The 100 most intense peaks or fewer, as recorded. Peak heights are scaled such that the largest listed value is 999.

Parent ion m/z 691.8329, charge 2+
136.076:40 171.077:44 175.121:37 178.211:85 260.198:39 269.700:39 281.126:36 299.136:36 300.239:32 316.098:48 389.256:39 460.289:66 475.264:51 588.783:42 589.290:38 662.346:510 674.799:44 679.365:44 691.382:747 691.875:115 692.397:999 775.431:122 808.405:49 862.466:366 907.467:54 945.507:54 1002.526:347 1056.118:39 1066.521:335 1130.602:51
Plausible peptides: {"STQGM(ox)SISDALTR": 0.99}
Modified residues: oxidation on M5
Elemental formula: C54H95N17O23S
Monoisotopic mass: 1381.6507 Da
Mass error: +0.4 ppm
Bond coverage: 7 of 12
Protein match: Uncharacterized protein LOC113494126 isoform X1 (LOC113494126, A0A7E5VIJ3)
Species: Trichoplusia ni
Ion assignments: 175.121 y1, 389.256 y3, 460.289 y4, 662.346 y6, 775.431 y7, 862.466 y8, 1066.521 y10, 945.507 y9-CH4SO, 1002.526 y10-CH4SO, 588.783 y11-H2O++, 171.077 b2-H2O, 299.136 b3-H2O

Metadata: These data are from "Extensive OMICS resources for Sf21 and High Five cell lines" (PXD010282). Organisms in this study: Spodoptera frugiperda and Trichoplusia ni. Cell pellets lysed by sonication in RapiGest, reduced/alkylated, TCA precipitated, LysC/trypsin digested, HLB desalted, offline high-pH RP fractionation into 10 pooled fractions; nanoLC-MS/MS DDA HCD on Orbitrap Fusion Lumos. The sample: strain: High Five; material: cells; extract: tryptic peptides, high pH reversed-phase prefractionated; method: MaxQuant Andromeda peak list, HCD FTMS. Proteolysis: trypsin. Where isotope peaks gave a fragment's charge, it was converted to its singly charged m/z.